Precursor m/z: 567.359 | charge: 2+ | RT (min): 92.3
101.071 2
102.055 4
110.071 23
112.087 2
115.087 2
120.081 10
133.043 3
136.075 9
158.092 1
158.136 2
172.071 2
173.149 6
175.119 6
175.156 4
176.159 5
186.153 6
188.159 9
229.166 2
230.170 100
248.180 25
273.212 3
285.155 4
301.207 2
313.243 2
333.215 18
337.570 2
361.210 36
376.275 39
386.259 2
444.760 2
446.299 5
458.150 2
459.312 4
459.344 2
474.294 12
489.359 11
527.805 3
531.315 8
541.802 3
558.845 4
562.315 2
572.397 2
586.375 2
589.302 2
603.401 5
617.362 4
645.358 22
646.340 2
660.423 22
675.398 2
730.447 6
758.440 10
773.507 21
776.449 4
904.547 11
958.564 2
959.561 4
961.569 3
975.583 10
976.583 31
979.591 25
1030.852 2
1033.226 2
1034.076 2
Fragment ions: internal GGG (172.071); cleaved tag (230.170); internal LGGG (285.155); a(1) (333.215); b(1) (361.210); y(1) (376.275); a(2) (446.299); b(2) (474.294); y(2) (489.359); b(3) (531.315); precursor-NH3 2+ (558.845); y(4)-NH3 (586.375); y(4) (603.401); a(5) (617.362); b(5) (645.358); y(5) (660.423); a(6) (730.447); b(6) (758.440); y(6) (773.507)
Peptide matches:
1. [TMT6plex]-MLGGGLK[TMT6plex]	65%
2. [TMT6plex]-MLGGLGK[TMT6plex]	10%
The peaks leave doubt about the order of one residue pair.

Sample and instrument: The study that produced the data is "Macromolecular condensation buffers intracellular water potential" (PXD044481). The sample was obtained from Mus musculus. Conditions of this sample: material: primary lung fibroblasts; tmt channels: control, hypoosmotic, hyperosmotic, low temperature, high temperature (duplicates) mixed in one run. The protein sample was treated with trypsin for digestion. Data were collected with HCD fragmentation on Q Exactive.